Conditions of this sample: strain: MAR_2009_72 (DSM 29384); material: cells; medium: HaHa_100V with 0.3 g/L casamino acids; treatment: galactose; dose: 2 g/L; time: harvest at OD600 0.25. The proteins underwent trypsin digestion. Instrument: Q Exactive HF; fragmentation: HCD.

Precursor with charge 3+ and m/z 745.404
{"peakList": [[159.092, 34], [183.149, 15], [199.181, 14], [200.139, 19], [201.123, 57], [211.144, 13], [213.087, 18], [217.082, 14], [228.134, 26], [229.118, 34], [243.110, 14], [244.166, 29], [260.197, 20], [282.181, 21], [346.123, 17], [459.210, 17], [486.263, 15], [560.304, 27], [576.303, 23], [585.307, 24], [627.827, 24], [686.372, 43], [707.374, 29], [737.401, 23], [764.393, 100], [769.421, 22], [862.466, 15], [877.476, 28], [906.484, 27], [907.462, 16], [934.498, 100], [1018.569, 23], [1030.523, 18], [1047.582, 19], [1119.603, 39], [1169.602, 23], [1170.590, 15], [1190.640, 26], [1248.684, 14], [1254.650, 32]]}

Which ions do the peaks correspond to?
260.197: y2 +LK, 560.304: y5 +GQD, 707.374: y6 +F, 764.393: y7 +G, 877.476: y8 +L, 934.498: y9 +G, 1047.582: y10 +I, 217.082: b2 +N[Deamidated]T, 346.123: b3 +E, 459.210: b4 +L, 686.372: b6 +KV, 1169.602: b11-18, 1170.590: b11-17, 585.307: b11-18^2, 201.123: int DL-28, 228.134: int GLG, 229.118: int DL

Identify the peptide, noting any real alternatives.
N[Deamidated]TELKVPTTTTIGLGFGQDLK - high, 95%

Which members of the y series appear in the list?
y2, y5, y6, y7, y8, y9 and y10.

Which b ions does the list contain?
b2, b3, b4 and b6.

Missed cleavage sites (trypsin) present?
Total missed: 1 (after K5).

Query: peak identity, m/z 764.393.
The identity of the m/z 764.393 peak is y7: the last 7 residues (GFGQDLK), charge 1+.